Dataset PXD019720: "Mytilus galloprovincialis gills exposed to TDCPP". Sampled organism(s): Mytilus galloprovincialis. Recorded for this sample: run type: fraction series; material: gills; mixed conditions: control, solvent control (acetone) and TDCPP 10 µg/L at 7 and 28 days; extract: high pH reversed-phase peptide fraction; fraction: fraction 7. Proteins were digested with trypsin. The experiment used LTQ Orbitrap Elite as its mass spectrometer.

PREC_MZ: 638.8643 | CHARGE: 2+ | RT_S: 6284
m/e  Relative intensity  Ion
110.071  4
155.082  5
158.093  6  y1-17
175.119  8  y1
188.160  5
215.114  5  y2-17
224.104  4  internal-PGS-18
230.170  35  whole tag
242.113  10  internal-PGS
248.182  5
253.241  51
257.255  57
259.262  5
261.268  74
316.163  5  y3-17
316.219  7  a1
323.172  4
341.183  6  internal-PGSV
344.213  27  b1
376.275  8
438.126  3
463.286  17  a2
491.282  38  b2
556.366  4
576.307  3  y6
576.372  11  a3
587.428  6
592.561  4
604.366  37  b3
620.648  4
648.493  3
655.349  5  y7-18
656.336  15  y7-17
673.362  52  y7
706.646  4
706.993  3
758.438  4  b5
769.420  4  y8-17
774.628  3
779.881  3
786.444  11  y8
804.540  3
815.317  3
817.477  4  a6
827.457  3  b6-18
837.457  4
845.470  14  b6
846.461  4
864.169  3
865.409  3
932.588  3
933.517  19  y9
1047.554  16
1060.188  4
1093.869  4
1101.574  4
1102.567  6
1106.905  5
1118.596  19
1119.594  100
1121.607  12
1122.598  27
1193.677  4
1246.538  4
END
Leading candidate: (+229.16)-NFIPGSVTGR
Reliability: confident
Modified residues: a TMT 6/10/11-plex tag on the N-terminus
Calculated mass: 1275.7138 Da
Precursor error: +0.2 ppm
Share of listed intensity explained: 42%
Backbone bonds with an ion: 7 of 9
From protein: Integrin beta (MGAL_10B081460, A0A8B6DS00)
Order taken from the database: V7-G9